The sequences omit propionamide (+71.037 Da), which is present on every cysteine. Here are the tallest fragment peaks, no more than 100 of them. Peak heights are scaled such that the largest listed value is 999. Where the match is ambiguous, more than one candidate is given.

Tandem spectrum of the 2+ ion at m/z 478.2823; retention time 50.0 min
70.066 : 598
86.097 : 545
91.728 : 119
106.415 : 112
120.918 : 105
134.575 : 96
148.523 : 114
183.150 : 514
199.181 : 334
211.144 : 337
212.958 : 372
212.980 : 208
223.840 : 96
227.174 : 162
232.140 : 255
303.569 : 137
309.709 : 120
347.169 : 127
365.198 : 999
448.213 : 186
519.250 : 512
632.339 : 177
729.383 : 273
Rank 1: LLPLATN[Deamidated]GR [confident]
Modified residues: deamidation on N7
Molecular formula: C42H74N12O13
Monoisotopic mass: 954.5498 Da
Cleavages seen: 6 of 8
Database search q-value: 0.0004
Precursor neutral mass: 954.550 Da
Fragment ions: y7++ (365.198), P immonium (70.066), L/I immonium (86.097), int(LP-CO) (183.150), y5 (519.250), int(LP) (211.144), a2 (199.181), y7 (729.383), y2 (232.140), y4 (448.213), y6 (632.339), b2 (227.174), y3 (347.169)

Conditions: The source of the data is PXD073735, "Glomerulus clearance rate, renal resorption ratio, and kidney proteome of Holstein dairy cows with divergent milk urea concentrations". This one is from Bos taurus. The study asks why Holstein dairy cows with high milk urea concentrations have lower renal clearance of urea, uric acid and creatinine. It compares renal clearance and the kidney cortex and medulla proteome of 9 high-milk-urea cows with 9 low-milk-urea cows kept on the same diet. Sample details: strain: German Holstein; material: kidney cortex and medulla; medium: total mixed ration, 15% crude protein. Digestion: trypsin. Analysis was carried out on Q Exactive HF.